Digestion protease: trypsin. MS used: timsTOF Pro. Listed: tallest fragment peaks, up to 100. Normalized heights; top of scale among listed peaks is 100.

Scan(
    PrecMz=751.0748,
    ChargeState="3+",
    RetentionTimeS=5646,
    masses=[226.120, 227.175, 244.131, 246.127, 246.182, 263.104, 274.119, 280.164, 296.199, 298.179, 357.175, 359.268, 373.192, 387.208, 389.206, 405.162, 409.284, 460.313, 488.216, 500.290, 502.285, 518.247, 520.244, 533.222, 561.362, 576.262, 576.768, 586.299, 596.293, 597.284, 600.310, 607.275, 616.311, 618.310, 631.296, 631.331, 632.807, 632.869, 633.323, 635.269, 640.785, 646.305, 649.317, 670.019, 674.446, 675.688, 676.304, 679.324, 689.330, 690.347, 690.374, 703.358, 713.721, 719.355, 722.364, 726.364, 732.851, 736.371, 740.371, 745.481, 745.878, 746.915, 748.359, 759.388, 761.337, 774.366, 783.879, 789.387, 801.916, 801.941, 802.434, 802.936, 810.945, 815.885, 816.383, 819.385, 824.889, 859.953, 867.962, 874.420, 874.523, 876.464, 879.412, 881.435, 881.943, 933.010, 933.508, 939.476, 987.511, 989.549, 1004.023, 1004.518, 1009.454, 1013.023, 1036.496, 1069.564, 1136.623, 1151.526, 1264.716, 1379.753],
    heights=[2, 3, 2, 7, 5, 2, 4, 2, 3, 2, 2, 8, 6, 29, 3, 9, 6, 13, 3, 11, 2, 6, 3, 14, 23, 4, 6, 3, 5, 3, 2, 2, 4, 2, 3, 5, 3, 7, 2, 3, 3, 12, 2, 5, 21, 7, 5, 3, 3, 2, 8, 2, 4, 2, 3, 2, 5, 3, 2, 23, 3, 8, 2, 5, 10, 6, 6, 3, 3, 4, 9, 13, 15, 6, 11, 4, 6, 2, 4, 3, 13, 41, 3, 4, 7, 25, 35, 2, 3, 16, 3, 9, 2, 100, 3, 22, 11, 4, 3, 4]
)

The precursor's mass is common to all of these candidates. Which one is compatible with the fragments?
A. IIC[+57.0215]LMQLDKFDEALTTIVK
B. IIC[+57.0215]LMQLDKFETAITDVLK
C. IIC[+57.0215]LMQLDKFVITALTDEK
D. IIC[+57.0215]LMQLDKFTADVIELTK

Which one? A, IIC[+57.0215]LMQLDKFDEALTTIVK.

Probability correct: 0.90
Alternative assignments: IIC[+57.0215]LMQLDKFDEALTTVIK	0.10
Peaks accounted for (top candidate): 246.18: y2 +VK, 359.27: y3 +I, 460.31: y4 +T, 561.36: y5 +T, 674.45: y6 +L, 745.48: y7 +A, 874.52: y8 +E, 989.55: y9 +D, 1136.62: y10 +F, 1264.72: y11 +K, 1379.75: y12 +D, 690.37: y12(2+), 746.92: y13(2+) +L, 810.95: y14(2+) +Q, 876.46: y15(2+) +M, 933.01: y16(2+) +L, 1013.02: y17(2+) +C[+57.0215], 675.69: y17(3+), 1069.56: y18(2+) +I, 227.18: b2 +II, 387.21: b3 +C[+57.0215], 500.29: b4 +L, 631.33: b5 +M, 759.39: b6 +Q, 987.51: b8 +LD, 789.39: b13(2+), 801.94: y14-H2O(2+), 802.43: y14-NH3(2+), 867.96: y15-NH3(2+), 1004.02: y17-H2O(2+), 1004.52: y17-NH3(2+), 244.13: int DK, 263.10: int FD, 357.18: int QLD, 373.19: int LMQ, 405.16: int C[+57.0215]LM, 488.22: int MQLD, 518.25: int IC[+57.0215]LM, 520.24: int KFDE, 533.22: int C[+57.0215]LMQ, 802.94: y14-NH3(2+)+i, 933.51: y16(2+)+i